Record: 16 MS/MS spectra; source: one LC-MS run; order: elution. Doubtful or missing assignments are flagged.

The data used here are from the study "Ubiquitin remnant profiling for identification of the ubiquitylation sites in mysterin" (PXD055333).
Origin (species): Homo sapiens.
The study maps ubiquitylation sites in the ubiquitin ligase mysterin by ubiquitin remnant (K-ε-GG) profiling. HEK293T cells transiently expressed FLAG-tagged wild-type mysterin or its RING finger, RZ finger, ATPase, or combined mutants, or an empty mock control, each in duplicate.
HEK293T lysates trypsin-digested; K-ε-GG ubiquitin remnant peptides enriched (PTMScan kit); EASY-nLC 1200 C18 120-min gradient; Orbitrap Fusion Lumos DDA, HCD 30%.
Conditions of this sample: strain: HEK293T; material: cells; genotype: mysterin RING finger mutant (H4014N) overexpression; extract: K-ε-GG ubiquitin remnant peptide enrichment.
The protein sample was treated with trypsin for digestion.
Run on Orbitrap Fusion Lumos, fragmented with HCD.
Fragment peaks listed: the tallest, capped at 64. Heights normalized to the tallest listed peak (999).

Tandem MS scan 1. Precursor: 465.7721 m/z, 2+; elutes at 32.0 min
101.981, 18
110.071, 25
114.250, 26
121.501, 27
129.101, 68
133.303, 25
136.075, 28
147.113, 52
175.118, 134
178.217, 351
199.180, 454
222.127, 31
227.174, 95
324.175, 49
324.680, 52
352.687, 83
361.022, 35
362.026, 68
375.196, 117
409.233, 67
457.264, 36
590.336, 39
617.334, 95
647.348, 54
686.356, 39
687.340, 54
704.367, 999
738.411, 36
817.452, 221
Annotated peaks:
ion	m/z
y1	175.118
a2	199.180
b2	227.174
y5^2	352.687
y3	375.196
y6^2	409.233
y4	617.334
y5-18	686.356
y5-17	687.340
y5	704.367
b6-18	738.411
y6	817.452
Leading candidate: LLSK(gg)AER (prob. 99%)
Formula: C39H71N13O13
Mass error: +0.2 ppm
Cleavages seen: 5 of 6
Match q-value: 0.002

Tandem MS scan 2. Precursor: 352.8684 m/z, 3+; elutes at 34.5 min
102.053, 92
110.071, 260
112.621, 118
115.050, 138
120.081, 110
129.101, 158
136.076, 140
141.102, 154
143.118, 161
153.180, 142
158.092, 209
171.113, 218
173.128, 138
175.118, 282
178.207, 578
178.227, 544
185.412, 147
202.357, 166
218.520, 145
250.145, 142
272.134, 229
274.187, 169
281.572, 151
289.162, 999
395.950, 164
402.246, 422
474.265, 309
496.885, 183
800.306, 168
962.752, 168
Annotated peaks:
ion	m/z
a2	143.118
y1-17	158.092
b2	171.113
y1	175.118
y3-17	272.134
y3	289.162
y4	402.246
Leading candidate: LGAGNK(gg)IGGR (prob. 90%)
Formula: C43H77N17O14
Mass error: -0.2 ppm
Cleavages seen: 4 of 9
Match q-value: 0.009

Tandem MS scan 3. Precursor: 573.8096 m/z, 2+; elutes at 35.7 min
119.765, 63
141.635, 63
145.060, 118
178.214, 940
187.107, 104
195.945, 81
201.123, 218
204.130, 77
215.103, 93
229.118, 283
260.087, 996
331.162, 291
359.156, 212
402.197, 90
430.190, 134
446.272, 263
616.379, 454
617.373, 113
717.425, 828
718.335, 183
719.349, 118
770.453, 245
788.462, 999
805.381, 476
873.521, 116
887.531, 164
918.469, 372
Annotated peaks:
ion	m/z
b2	145.060
y2-17	187.107
internal DV	215.103
b3	260.087
a4	331.162
b4	359.156
a5	402.197
b5	430.190
y3	446.272
y5	616.379
y6	717.425
y7-18	770.453
y7	788.462
y8	887.531
Leading candidate: SGDVATGLK(gg)GK (prob. 90%); alternatively SGDVATGLKGK(gg) (prob. 5%)
Formula: C47H83N15O18
Mass error: +0.5 ppm
Cleavages seen: 6 of 10
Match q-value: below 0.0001

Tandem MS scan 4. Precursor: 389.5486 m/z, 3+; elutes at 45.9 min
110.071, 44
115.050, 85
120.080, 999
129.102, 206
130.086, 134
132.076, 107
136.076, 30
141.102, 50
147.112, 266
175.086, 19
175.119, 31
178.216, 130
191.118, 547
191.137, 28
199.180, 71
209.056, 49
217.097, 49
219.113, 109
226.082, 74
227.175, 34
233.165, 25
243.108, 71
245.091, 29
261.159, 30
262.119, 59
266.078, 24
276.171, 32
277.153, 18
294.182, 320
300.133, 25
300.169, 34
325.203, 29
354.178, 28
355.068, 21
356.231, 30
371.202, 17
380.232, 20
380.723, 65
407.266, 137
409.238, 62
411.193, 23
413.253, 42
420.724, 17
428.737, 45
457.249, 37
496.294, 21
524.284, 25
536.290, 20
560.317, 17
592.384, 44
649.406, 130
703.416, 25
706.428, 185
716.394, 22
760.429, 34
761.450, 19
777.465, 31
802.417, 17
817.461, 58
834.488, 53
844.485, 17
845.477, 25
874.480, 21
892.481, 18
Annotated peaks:
ion	m/z
Imm-F	120.080
y1-18	129.102
y1-17	130.086
y1	147.112
a2	191.118
b2	219.113
internal IF-28	233.165
internal NQ	243.108
internal IF	261.159
internal FN	262.119
y2-18	276.171
y2-17	277.153
y2	294.182
internal NQG	300.133
internal GK(gg)	300.169
y4^2	325.203
internal K(gg)I	356.231
y3	407.266
y6-17^2	409.238
internal GK(gg)I	413.253
internal GK(gg)IF	560.317
y4	649.406
y5	706.428
y6-17	817.461
y6	834.488
Leading candidate: AFNQGK(gg)IFK (prob. 99%)
Formula: C54H83N15O14
Mass error: -0.4 ppm
Cleavages seen: 7 of 8
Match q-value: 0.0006

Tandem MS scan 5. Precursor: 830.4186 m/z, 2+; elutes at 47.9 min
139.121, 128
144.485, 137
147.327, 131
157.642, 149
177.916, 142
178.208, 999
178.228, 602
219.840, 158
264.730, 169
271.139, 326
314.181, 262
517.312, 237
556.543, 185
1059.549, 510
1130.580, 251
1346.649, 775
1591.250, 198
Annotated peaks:
ion	m/z
b2	314.181
y4	517.312
y10	1059.549
y11	1130.580
y13	1346.649
Leading candidate: AK(gg)TDAGGEDAILQTR (prob. 90%)
Formula: C67H114N22O27
Mass error: +0.2 ppm
Cleavages seen: 4 of 14
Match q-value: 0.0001

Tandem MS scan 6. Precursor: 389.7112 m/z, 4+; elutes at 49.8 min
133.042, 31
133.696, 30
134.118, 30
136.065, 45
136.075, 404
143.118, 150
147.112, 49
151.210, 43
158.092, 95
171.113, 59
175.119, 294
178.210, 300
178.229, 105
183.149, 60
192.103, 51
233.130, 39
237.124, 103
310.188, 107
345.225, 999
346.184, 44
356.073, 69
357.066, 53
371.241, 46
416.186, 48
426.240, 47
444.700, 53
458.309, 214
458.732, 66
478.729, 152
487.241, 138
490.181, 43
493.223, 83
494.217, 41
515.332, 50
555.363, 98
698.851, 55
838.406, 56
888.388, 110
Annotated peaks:
ion	m/z
Imm-Y	136.075
internal LG-28	143.118
y1-17	158.092
internal LG	171.113
y1	175.119
a2	237.124
y3	345.225
b6^2	444.700
y4	458.309
y5	555.363
b6	888.388
Leading candidate: YTEHK(gg)DIPLGIR (prob. 90%)
Formula: C69H110N20O21
Mass error: +0.2 ppm
Cleavages seen: 5 of 11
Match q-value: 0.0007

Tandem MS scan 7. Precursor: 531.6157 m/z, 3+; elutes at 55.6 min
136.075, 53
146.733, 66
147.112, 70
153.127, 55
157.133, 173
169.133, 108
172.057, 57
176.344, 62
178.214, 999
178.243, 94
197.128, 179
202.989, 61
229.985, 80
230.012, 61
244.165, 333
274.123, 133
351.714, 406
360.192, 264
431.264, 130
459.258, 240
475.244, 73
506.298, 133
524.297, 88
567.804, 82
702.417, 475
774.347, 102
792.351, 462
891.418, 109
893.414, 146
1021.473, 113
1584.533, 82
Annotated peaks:
ion	m/z
Imm-Y	136.075
y1	147.112
y2	244.165
y6^2	351.714
internal PVY	360.192
internal VPVY	459.258
y4	506.298
y6	702.417
b5-18	774.347
b5	792.351
b6	891.418
Leading candidate: K(gg)YQEEVPVYVPK (prob. 90%)
Formula: C74H113N17O22
Mass error: +0.4 ppm
Cleavages seen: 5 of 11
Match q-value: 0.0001

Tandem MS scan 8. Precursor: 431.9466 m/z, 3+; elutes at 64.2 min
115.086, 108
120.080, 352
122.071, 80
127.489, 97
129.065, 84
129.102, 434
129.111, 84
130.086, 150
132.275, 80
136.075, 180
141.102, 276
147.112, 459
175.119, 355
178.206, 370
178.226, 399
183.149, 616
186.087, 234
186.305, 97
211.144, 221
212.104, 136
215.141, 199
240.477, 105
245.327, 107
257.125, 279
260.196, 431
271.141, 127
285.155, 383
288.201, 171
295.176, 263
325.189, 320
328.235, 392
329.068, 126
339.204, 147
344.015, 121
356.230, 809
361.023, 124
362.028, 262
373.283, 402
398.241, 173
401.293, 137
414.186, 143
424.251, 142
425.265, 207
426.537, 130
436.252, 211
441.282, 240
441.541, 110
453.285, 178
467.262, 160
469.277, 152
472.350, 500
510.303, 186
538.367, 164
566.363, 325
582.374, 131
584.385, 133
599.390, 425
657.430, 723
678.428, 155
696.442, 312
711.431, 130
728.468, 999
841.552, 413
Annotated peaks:
ion	m/z
y1-18	129.102
y1-17	130.086
y1	147.112
internal AGQ	257.125
y2	260.196
internal GQV	285.155
a2	328.235
b2-17	339.204
b2	356.230
y3	373.283
internal GQVL	398.241
b3-17	436.252
b3	453.285
internal PLAGQ	467.262
y4	472.350
b4	566.363
y6	657.430
y7	728.468
y8	841.552
Leading candidate: K(gg)LPLAGQVLLK (prob. 99%)
Formula: C60H108N16O15
Mass error: -0.0 ppm
Cleavages seen: 8 of 10
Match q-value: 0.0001

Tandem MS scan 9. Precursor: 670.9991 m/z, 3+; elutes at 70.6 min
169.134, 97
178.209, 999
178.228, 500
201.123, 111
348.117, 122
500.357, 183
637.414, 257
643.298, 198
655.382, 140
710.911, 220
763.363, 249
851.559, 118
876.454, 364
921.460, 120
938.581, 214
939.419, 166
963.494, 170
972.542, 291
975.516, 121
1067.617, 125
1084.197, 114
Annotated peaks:
ion	m/z
y6	763.363
y7	876.454
b7	939.419
y8	975.516
Leading candidate: AK(gg)FEEYGPVIEC(cam)DIVK (prob. 90%)
Formula: C90H139N21O29S
Mass error: -0.7 ppm
Cleavages seen: 4 of 15
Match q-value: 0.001

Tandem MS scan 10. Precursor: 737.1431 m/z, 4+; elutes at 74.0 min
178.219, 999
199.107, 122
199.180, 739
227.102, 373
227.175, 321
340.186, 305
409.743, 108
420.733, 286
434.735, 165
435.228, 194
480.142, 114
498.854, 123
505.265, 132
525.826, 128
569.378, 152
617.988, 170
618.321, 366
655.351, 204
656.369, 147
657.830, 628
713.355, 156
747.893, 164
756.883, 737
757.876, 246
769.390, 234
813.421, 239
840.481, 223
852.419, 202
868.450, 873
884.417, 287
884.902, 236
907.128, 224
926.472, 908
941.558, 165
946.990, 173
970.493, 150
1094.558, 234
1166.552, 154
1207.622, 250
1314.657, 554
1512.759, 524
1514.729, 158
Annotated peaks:
ion	m/z
internal PT	199.107
a2	199.180
internal PE	227.102
b2	227.175
internal PEL	340.186
y16^3	617.988
y16^3 13C	618.321
y11^2	657.830
y13^2	756.883
internal PDSK(gg)IN	769.390
y14^2	813.421
y23^3	907.128
y16^2	926.472
y11	1314.657
y13	1512.759
Leading candidate: IIPDSK(gg)INVPELPTPDEDNKLEVQK (prob. 60%)

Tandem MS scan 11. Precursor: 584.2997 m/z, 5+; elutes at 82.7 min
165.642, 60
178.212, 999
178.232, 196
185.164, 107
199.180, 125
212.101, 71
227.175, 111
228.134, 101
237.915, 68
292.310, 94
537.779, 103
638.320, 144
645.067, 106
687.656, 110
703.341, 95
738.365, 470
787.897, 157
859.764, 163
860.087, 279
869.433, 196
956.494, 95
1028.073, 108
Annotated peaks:
ion	m/z
a2	199.180
b2	227.175
y10^2	638.320
y12^2	738.365
y13^2	787.897
y20^3	859.764
y14^2	869.433
Leading candidate: ILNPEEIEK(gg)YVAEIEKEKEENEK (prob. 90%)
Formula: C127H205N31O47
Mass error: +0.6 ppm
Cleavages seen: 6 of 22
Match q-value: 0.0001

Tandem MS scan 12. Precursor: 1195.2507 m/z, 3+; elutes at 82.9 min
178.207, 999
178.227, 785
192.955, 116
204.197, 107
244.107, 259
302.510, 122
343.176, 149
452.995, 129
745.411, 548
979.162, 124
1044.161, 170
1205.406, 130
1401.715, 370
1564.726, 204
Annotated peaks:
ion	m/z
b2	244.107
b3	343.176
y7	745.411
y13	1401.715
y27^2	1564.726
Leading candidate: GWVLGPNNYYSFASQQQK(gg)PEDTTIPSTELAK (prob. 60%)

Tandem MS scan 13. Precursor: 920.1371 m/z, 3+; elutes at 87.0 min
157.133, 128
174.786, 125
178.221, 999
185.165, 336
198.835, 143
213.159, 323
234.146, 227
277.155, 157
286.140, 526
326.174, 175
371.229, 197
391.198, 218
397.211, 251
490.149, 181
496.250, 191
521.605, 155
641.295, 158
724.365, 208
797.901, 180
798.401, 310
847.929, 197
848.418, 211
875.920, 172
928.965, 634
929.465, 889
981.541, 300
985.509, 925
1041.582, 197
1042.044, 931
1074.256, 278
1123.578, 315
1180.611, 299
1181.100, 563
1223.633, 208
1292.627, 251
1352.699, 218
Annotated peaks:
ion	m/z
y2	234.146
b3	286.140
internal LNY	391.198
y3	397.211
y11^2	724.365
y12^2	797.901
y12^2 13C	798.401
y14^2	928.965
y14^2 13C	929.465
y15^2	985.509
y16^2	1042.044
y17^2	1123.578
y18^2	1180.611
Leading candidate: LGDLNYLIYVFPDRPK(gg)DEVYSK (prob. 90%)
Formula: C128H192N30O38
Mass error: -4.3 ppm
Cleavages seen: 10 of 21
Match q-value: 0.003

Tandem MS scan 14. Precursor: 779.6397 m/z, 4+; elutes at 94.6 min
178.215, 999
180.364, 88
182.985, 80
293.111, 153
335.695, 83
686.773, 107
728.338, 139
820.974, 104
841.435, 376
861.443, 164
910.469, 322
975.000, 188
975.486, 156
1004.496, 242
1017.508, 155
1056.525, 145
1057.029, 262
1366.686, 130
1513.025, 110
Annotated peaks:
ion	m/z
b7	728.338
b8	841.435
y16^2	910.469
y17^2	975.000
b9	1004.496
y18^2	1056.525
y18^2 13C	1057.029
Leading candidate: GRWPGSSLYYEVEILSHDSTSQLYTVK (prob. 60%)

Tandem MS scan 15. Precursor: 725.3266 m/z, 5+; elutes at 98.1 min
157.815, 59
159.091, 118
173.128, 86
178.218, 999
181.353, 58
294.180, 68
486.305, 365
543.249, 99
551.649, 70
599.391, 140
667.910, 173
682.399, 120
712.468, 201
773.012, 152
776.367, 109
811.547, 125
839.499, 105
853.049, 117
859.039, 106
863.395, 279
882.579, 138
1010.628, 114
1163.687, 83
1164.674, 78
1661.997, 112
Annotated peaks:
ion	m/z
Imm-W	159.091
y2	294.180
b19^3	773.012
y6	776.367
y7	863.395
Leading candidate: HNDLDDVGKDVYHHTFFEM(ox)LGSWSFGDYFK (prob. 60%)

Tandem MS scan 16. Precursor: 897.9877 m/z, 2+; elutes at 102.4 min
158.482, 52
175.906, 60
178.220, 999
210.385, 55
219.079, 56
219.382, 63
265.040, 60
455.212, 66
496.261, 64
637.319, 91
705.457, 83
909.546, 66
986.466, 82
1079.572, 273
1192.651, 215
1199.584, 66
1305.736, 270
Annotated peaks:
ion	m/z
b2	219.079
y5	637.319
y8	1079.572
y9	1192.651
b11	1305.736
Leading candidate: MSASILLSK(gg)LFDDLK (prob. 90%)
Formula: C80H135N19O25S
Mass error: +0.6 ppm
Cleavages seen: 5 of 14
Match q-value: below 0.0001